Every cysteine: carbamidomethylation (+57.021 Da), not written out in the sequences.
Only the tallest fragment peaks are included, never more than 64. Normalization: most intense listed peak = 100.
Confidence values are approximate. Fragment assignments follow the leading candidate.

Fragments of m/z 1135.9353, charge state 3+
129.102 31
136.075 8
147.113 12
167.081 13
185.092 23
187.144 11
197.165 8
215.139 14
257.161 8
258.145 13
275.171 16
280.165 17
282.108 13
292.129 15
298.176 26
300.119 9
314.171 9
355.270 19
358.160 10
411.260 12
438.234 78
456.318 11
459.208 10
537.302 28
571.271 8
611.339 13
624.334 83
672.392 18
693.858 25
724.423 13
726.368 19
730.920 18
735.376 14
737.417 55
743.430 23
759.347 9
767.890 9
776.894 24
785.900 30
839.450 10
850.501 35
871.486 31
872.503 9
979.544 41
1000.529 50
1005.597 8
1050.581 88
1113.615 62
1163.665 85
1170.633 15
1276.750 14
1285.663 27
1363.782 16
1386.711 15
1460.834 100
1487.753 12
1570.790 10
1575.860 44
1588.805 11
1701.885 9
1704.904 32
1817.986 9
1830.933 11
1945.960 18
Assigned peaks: {"1460.834": "y13", "1050.581": "y9", "1163.665": "y10", "624.334": "y5", "438.234": "y3", "1113.615": "b10", "737.417": "y6", "1000.529": "b9", "1575.860": "y14", "979.544": "y8", "850.501": "y7", "1704.904": "y15", "871.486": "b8", "129.102": "y1-H2O", "785.900": "b15-H2O 2+", "537.302": "y4", "1285.663": "b12", "298.176": "PSI internal", "693.858": "b13 2+", "743.430": "b7", "185.092": "PS internal", "355.270": "b3", "1945.960": "b18", "730.920": "y13 2+", "672.392": "b6", "280.165": "PSI-H2O internal", "1363.782": "y12", "275.171": "y2", "292.129": "YQ internal", "1170.633": "b11", "1386.711": "b13", "1276.750": "y11", "735.376": "b14-H2O 2+", "215.139": "IT internal", "258.145": "y2-NH3", "611.339": "PSIIAE internal", "167.081": "PS-H2O internal", "282.108": "DPS-H2O internal", "147.113": "y1", "411.260": "PSII internal", "1487.753": "b14", "1830.933": "b17", "456.318": "b4", "1588.805": "b15", "187.144": "IT-CO internal", "358.160": "LED internal", "1570.790": "b15-H2O", "459.208": "TLED internal", "1817.986": "y16", "300.119": "DPS internal", "314.171": "IAE internal", "1701.885": "b16", "257.161": "y2-H2O", "136.075": "imm(Y)"}
Leading candidate: KIITSEAQELGDTTTLEDPSIIAEILSVYQK
Posterior probability: 99%
Other contenders: nothing close
Formula: C150H249N35O54
Calculated monoisotopic mass: 3404.7814 Da
Mass error: +0.8 ppm
Intensity explained: 92%
Backbone bonds with an ion: 27 of 30
Source protein: Acetyl-coenzyme A synthetase 2-like, mitochondrial (ACSS1, Q9NUB1)
Location: 650-680
Species: Homo sapiens
Neutral mass: 3404.784 Da
Order taken from the database: K1-I3, S5-E6

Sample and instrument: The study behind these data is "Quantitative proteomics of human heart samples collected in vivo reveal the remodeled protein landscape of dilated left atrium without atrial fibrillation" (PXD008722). Species sampled: Homo sapiens. Conditions of this sample: material: right atrium biopsy; clinical group: mitral valve regurgitation; fraction: 3. Proteins were subjected to digestion with trypsin. Peptides were fragmented with HCD and the spectra were recorded on Q Exactive.